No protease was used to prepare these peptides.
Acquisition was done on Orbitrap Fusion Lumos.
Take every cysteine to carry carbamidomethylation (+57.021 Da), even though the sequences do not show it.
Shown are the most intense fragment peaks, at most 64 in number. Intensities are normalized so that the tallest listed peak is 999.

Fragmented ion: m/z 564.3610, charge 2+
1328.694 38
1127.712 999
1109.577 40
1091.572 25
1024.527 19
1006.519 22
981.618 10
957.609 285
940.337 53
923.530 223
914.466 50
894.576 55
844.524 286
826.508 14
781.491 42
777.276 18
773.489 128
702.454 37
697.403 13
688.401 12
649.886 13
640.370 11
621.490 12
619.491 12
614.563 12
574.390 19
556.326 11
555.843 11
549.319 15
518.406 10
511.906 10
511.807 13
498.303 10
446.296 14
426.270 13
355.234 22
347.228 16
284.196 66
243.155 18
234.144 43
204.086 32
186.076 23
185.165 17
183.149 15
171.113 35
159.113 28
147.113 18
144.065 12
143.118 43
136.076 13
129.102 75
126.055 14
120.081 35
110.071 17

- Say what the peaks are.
  147.11 -> y1, 234.14 -> y2, 347.23 -> y3, 446.30 -> y4, 574.39 -> y5, 702.45 -> y6, 773.49 -> y7, 844.52 -> y8, 957.61 -> y9, 171.11 -> b2, 284.20 -> b3, 355.23 -> b4, 426.27 -> b5, 781.49 -> b8, 894.58 -> b9, 129.10 -> y1-H2O, 826.51 -> y8-H2O, 143.12 -> a2, 555.84 -> prec-NH3^2, 1127.71 -> prec

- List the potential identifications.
  - GLLAAQKVISK (confidence 0.99)

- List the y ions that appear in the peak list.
  y1, y2, y3, y4, y5, y6, y7, y8 and y9.

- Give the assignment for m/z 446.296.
  m/z 446.296 is due to y4, that is, the last 4 residues (VISK), charge 1+.

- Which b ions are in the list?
  b2, b3, b4, b5, b8 and b9.

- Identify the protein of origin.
  NAD-dependent malic enzyme, mitochondrial (ME2, P23368), residues 290 to 300.